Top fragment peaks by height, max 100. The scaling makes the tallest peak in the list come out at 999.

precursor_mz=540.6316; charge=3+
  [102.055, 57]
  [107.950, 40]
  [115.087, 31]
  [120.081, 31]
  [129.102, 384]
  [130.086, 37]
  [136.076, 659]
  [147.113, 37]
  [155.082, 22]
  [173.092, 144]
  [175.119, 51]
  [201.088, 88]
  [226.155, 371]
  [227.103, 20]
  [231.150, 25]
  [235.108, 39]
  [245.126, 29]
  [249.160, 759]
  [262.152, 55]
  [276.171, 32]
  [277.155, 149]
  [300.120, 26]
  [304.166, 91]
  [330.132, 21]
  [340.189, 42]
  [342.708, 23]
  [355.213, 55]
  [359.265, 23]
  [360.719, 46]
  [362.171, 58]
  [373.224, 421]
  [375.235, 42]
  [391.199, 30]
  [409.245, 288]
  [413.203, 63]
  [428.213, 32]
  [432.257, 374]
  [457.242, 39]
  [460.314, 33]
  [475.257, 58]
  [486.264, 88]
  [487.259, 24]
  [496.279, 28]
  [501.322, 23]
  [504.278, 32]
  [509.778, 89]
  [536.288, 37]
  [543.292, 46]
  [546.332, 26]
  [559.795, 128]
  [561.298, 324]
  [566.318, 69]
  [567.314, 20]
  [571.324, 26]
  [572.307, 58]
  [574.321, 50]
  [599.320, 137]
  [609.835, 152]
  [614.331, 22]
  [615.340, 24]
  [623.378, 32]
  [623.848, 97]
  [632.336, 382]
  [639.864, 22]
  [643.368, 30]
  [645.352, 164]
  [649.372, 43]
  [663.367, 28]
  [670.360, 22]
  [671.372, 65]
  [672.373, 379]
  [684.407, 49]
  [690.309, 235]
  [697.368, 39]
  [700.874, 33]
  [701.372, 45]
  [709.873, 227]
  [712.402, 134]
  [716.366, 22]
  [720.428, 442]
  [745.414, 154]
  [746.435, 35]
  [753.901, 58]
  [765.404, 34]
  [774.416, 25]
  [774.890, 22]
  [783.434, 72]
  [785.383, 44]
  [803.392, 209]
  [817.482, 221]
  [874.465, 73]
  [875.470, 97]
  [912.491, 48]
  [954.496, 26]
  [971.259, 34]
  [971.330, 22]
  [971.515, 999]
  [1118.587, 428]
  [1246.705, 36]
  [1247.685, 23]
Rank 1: IYPKFPELAEGLSR, probability 0.99
PTMs: none | Chemical formula: C76H118N18O21 | Monoisotopic mass: 1618.8719 Da | Error: +0.7 ppm | Backbone bonds with an ion: 13 of 13 | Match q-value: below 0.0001 | Order taken from the database: none
Peak assignments: 175.119 -> y1, 262.152 -> y2, 375.235 -> y3, 432.257 -> y4, 561.298 -> y5, 632.336 -> y6, 745.414 -> y7, 874.465 -> y8, 971.515 -> y9, 486.264 -> y9^2+, 1118.587 -> y10, 559.795 -> y10^2+, 623.848 -> y11^2+, 672.373 -> y12^2+, 753.901 -> y13^2+, 277.155 -> b2, 649.372 -> b5, 875.470 -> b7, 245.126 -> y2-NH3, 543.292 -> y5-H2O, 614.331 -> y6-H2O, 954.496 -> y9-NH3, 663.367 -> y12-H2O^2+, 249.160 -> a2, 173.092 -> internal-AE-CO, 201.088 -> internal-AE, 226.155 -> internal-PK, 227.103 -> internal-PE, 276.171 -> internal-KF, 340.189 -> internal-PEL, 373.224 -> internal-PKF, 487.259 -> internal-FPEL, 536.288 -> internal-YPKF, 599.320 -> internal-PKFPE, 712.402 -> internal-PKFPEL, 102.055 -> imm E, 120.081 -> imm F, 136.076 -> imm Y

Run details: Material from Akkermansia muciniphila ATCC BAA-835 was analysed. Sample details: strain: MucT (ATCC BAA-835); material: cells; medium: basal medium; treatment: vehicle control; time: 12 h. The sample was digested using trypsin. Which instrument and fragmentation? Orbitrap Exploris 480 and HCD.